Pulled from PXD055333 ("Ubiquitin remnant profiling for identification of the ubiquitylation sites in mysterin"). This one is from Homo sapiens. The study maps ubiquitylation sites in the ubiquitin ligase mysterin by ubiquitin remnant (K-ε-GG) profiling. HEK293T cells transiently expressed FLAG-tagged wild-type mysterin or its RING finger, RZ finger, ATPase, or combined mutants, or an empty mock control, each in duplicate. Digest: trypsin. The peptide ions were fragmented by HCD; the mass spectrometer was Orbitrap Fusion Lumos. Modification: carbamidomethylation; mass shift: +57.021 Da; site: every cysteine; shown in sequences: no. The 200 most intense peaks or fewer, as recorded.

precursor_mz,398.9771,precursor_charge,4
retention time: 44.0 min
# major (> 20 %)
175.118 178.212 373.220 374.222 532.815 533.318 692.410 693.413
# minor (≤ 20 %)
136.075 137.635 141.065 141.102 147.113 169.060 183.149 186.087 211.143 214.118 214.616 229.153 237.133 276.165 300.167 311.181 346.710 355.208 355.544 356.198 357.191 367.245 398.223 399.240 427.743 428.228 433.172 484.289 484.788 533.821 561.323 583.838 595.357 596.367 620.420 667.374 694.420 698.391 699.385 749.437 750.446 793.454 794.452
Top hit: ANK(gg)TPLRPLDPTR
ID confidence: very high
Alternative assignments: none
Mods: a diglycine remnant of ubiquitin on K3; Formula: C68H117N23O21; Theoretical neutral mass: 1591.8794 Da; Mass error: -0.1 ppm; Backbone bonds with an ion: 9 of 12; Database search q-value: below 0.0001; From protein: Eukaryotic translation initiation factor 4 gamma 1 (EIF4G1, Q04637); Location: 644-656; Neutral mass: 1591.879 Da
Fragment matches:
- y(1)+, 175.118
- y(2)+, 276.165
- y(3)+, 373.220
- y(6)+, 698.391
- y(7)++, 427.743
- y(8)++, 484.289
- y(9)++, 532.815
- y(9)+++, 355.544
- b(2)+, 186.087
- b(3)+, 428.228
- b(3)++, 214.616
- y(3)-H2O+, 355.208
- b(2)-NH3+, 169.060
- int. PL-CO, 183.149
- int. PL, 211.143
- int. NK(gg), 357.191
- int. PLR, 367.245
- int. PLRPLD, 692.410
- y(3)+ M+1, 374.222
- y(8)++ M+1, 484.788
- y(9)++ M+1, 533.318
- y(9)++ M+2, 533.821
- int. PLRPLD M+1, 693.413
- int. PLRPLD M+2, 694.420